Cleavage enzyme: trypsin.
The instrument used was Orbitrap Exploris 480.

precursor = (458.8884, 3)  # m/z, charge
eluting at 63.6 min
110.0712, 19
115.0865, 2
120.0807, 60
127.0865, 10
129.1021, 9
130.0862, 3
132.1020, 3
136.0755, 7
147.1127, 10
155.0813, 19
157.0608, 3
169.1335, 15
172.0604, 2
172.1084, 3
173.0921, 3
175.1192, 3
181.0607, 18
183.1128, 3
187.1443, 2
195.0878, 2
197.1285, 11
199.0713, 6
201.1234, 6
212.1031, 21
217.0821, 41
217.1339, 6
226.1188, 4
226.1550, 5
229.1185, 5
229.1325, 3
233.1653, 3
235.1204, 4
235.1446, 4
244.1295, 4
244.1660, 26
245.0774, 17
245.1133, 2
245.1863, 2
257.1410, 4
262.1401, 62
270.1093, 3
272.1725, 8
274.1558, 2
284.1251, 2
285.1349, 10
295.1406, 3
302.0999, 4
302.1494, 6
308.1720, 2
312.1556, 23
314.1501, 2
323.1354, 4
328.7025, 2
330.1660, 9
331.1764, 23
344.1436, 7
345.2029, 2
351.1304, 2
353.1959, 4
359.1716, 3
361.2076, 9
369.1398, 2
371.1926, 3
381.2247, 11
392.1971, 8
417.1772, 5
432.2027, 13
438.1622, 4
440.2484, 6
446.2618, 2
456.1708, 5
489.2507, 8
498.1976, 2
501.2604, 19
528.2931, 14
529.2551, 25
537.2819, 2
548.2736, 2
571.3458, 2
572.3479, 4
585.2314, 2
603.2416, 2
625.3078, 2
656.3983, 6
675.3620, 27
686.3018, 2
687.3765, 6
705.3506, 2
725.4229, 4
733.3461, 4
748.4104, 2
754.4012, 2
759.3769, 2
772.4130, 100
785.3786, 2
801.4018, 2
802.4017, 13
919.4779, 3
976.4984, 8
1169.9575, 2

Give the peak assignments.
y(1) +K 147.1127; y(2) +P 244.1660; y(3) +H 381.2247; y(4) +F 528.2931; y(5) +F 675.3620; y(6) +P 772.4130; y(7) +F 919.4779; y(8) +G 976.4984; y(9) 2+ +P 537.2819; b(2) +DE 245.0774; b(3) +G 302.0999; b(5) +PG 456.1708; b(6) +F 603.2416; y(1)-H2O 129.1021; y(1)-NH3 130.0862; y(2)-H2O 226.1550; b(5)-H2O 438.1622; b(6)-H2O 585.2314; a(2) 217.0821; internal GP-CO 127.0865; internal GP 155.0813; internal GPG 212.1031; internal HP 235.1204; internal FH-CO 257.1410; internal EGP 284.1251; internal FH 285.1349; internal PGF 302.1494; internal GPGF 359.1716; internal FPF 392.1971; internal FFH 432.2027; internal PFFH 529.2551; imm. H 110.0712; imm. F 120.0807

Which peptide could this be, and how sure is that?
DEGPGFPFFHPK (confidence 99%)

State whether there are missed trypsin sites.
No, none.